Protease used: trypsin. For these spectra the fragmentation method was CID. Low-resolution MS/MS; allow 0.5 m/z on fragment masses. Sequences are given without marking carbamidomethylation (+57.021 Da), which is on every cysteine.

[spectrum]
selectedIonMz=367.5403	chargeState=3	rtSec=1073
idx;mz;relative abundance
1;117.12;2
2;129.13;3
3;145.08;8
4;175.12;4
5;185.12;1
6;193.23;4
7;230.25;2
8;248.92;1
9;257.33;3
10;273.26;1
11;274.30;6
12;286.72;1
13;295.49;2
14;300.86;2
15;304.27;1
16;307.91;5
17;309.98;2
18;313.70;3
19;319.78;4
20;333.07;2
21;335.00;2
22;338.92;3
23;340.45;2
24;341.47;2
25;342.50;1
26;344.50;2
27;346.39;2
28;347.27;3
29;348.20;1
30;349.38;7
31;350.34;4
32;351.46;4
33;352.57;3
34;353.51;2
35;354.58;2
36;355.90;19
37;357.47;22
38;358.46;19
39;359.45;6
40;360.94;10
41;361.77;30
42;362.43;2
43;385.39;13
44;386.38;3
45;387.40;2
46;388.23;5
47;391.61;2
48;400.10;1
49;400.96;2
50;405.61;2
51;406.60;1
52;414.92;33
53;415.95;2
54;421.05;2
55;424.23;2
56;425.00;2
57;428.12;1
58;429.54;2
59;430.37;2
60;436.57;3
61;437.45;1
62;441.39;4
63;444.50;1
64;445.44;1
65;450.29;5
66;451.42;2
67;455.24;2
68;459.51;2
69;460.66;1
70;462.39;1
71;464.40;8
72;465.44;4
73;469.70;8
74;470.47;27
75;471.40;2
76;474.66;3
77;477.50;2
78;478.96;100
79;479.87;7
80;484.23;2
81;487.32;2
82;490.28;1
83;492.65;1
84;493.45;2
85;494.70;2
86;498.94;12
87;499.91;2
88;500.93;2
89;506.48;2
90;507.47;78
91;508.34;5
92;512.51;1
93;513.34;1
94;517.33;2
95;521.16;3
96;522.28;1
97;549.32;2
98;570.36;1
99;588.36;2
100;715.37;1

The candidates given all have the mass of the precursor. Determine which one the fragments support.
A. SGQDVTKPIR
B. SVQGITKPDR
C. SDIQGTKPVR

SGQDVTKPIR, option A.

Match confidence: very strong
Marked peaks: 145.08 = b2 | 175.12 = y1 | 307.91 = y5^2 | 357.47 = y6^2 | 361.77 = p-H2O^3 | 385.39 = y3 | 386.38 = y3 13C | 388.23 = b4 | 414.92 = y7^2 | 478.96 = y8^2 | 507.47 = y9^2